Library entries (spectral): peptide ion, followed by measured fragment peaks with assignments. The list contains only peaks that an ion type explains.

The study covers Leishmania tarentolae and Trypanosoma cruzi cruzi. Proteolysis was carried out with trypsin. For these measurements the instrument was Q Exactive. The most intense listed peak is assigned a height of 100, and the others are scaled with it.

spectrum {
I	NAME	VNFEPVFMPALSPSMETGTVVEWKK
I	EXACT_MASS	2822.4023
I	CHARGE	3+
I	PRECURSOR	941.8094
# mz, Int., assignment
197.092, 18, b2-NH3
197.129, 26, PV internal
201.124, 3, LS internal
214.119, 100, b2
234.124, 5, NF-CO internal
249.122, 6, FE-CO internal
262.118, 14, NF internal
275.210, 7, y2
277.119, 23, FE internal
279.116, 4, FM internal
282.181, 11, PAL internal
300.135, 3, MPA internal
315.181, 3, WK internal
344.197, 61, PVF internal
361.187, 41, b3
369.212, 14, PALS internal
374.172, 4, FEP internal
391.162, 14, NFE internal
419.159, 3, METG internal
461.287, 9, y3
462.233, 8, a4
475.238, 22, PVFM internal
490.230, 13, b4
590.330, 7, y4
643.328, 8, PVFMPA internal
689.398, 8, y5
946.542, 5, y8
964.472, 5, b8
1047.574, 7, y9
1132.547, 3, b10
1307.667, 4, y11
1473.730, 4, y13-H2O
1491.749, 42, y13
1578.783, 28, y14
1691.866, 7, y15
1762.923, 5, y16
1859.968, 40, y17
}
Confidence: 99%

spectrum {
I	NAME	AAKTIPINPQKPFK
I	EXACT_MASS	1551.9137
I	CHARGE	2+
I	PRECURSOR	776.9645
# mz, Int., assignment
129.102, 52, y1-H2O
143.081, 2, b2
147.113, 2, y1
200.139, 5, AK internal
226.118, 6, PQ internal
245.128, 2, PF internal
253.167, 3, b3-H2O
271.177, 11, b3
294.180, 2, y2
325.187, 5, PIN internal
354.212, 30, b4-H2O
372.224, 24, b4
391.233, 17, y3
457.312, 9, a5
467.299, 21, b5-H2O
485.307, 24, b5
519.329, 4, y4
550.299, 4, PINPQ internal
591.360, 3, y10^2
678.394, 16, PINPQK internal
705.929, 6, y12^2
744.441, 18, y6
791.479, 4, b8-H2O
809.482, 3, b8
858.483, 6, y7
1051.605, 4, y9-NH3
1068.619, 100, y9
1162.691, 3, b11
1181.713, 10, y10
1282.751, 15, y11
}
Confidence: 99%

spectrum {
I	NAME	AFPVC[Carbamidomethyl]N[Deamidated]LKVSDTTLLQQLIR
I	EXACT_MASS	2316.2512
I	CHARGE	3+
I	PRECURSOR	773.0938
# mz, Int., assignment
169.133, 51, PV-CO internal
175.118, 34, y1
191.117, 79, a2
197.128, 30, PV internal
219.112, 20, b2
276.064, 6, C[Carbamidomethyl]N[Deamidated] internal
288.202, 24, y2
316.165, 8, b3
357.156, 14, PVC[Carbamidomethyl] internal
385.748, 5, y6^2
389.149, 10, C[Carbamidomethyl]N[Deamidated]L internal
401.285, 15, y3
472.185, 25, PVC[Carbamidomethyl]N[Deamidated] internal
529.344, 40, y4
585.269, 22, PVC[Carbamidomethyl]N[Deamidated]L internal
640.377, 9, y5-NH3
657.402, 85, y5
770.486, 100, y6
814.491, 7, y14^2
883.572, 44, y7
952.018, 34, y16^2
984.619, 23, y8
1001.545, 9, y17^2
1041.079, 6, y18-H2O^2
1050.083, 43, y18^2
1085.661, 20, y9
1200.695, 12, y10
1287.726, 49, y11
1386.794, 37, y12
1514.882, 13, y13
}
Confidence: 98%